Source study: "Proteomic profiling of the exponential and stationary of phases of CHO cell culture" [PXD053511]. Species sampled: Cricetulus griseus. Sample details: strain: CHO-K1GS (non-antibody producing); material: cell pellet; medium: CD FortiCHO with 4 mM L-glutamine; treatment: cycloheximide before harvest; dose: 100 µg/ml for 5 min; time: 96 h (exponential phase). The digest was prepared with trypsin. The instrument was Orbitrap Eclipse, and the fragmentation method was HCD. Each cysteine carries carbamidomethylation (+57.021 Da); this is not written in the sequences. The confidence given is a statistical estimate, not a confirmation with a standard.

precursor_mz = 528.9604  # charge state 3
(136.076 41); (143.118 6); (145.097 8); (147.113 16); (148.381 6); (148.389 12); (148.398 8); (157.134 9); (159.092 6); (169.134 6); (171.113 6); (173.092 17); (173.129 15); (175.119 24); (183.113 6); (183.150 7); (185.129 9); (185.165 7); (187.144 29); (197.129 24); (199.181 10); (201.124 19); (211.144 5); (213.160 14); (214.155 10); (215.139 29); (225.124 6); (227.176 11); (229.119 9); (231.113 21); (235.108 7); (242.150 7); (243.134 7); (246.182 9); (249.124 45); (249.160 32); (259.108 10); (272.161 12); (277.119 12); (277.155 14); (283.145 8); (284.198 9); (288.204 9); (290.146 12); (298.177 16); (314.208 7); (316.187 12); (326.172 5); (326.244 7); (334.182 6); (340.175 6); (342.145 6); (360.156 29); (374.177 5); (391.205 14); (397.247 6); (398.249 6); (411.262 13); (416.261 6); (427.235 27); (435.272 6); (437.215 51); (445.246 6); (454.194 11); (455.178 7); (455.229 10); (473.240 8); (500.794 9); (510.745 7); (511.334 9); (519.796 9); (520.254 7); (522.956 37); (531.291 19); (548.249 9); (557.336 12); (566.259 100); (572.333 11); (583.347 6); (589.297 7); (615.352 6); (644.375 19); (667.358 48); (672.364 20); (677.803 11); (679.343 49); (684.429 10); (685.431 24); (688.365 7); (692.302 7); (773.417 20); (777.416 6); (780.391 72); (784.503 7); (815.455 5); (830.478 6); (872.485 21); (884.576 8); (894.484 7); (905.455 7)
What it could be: {"QLDDLKVELS[Formyl]QLR": "high"}
Chemical formula: C68H117N19O24 | Calculated monoisotopic mass: 1583.8519 Da | Mass error: +4.7 ppm | Matched intensity: 17% | Bond coverage: 10 of 12 | Observed mass: 1583.859 Da | Order taken from the database: Q1-L2
Matched peaks:
175.12 y1
214.16 a2
225.12 b2-17
242.15 b2
288.20 y2
398.25 y3-18
416.26 y3
454.19 b4-18
455.18 b4-17
500.79 y8(2+)
522.96 precursor-18(3+)
531.29 y4
557.34 y9(2+)
644.38 y5
672.36 y11(2+)
773.42 y6
872.49 y7